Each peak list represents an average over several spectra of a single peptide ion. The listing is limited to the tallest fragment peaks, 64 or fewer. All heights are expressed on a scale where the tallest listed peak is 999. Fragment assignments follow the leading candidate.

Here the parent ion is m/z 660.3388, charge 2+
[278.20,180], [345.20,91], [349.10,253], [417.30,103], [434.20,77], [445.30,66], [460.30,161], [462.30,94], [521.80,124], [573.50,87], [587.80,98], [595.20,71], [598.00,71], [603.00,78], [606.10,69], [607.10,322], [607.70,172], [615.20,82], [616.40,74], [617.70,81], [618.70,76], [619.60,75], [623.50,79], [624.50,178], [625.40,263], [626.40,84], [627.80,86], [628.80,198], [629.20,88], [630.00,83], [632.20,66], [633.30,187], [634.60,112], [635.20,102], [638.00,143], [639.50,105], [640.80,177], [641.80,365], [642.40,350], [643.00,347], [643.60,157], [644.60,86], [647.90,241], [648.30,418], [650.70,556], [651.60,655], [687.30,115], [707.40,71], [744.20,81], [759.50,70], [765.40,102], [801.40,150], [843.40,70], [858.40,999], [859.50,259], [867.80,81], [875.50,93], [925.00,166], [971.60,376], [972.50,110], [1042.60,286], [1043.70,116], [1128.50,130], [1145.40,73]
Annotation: 345.20 (y3 +AVR) | 460.30 (y4 +D) | 573.50 (y5 +L) | 687.30 (y6 +N) | 801.40 (y7 +N) | 858.40 (y8 +G) | 971.60 (y9 +L) | 1042.60 (y10 +A) | 521.80 (y10(2+)) | 278.20 (b2 +YN) | 349.10 (b3 +A) | 462.30 (b4 +L) | 633.30 (b6 +GN) | 445.30 (b4-NH3) | 843.40 (b8-NH3) | 1128.50 (b11-NH3) | 434.20 (a4) | 651.60 (parent-H2O(2+)) | 859.50 (y8 isotope) | 972.50 (y9 isotope) | 1043.70 (y10 isotope)
Call: YNALGNNLDAVR
Estimated confidence: 99%
Other candidates: none in contention
Formula: C56H90N18O19 | Intensity explained: 42% | Cleavages seen: 8 of 11 | Source protein: Uncharacterized transcriptional regulatory protein C25B8.11 (SPAC25B8.11, Q9UTA7) | Protein positions: 93-104 | Residues whose order the peaks leave open: Y1-N2, A10-R12

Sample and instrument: Taxonomy: Schizosaccharomyces pombe. Method used for fragmentation: CID. Fragment m/z values are accurate only to about 0.5.